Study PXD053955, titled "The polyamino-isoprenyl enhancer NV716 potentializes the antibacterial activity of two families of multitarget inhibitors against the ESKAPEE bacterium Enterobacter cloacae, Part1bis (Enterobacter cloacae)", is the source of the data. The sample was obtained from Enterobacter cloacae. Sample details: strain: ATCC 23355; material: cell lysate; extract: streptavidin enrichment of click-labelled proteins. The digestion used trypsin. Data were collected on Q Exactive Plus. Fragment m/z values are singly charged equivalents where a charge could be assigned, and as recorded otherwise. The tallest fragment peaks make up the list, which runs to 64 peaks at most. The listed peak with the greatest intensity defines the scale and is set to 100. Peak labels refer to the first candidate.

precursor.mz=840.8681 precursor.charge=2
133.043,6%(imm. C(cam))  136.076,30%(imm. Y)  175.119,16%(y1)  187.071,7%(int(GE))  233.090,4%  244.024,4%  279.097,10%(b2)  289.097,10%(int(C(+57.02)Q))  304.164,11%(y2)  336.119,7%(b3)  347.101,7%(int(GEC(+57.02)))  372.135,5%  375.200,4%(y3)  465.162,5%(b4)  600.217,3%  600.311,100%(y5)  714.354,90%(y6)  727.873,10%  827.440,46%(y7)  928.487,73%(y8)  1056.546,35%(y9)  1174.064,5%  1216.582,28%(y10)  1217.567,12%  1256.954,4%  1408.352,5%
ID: YDGEC(+57.02)QTINPQAER, 99%
Formula: C68H105N21O27S
Mass error: +0.4 ppm
Intensity explained: 90%
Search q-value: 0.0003
Order not fixed by the main ion series: Y1-D2, P10-Q11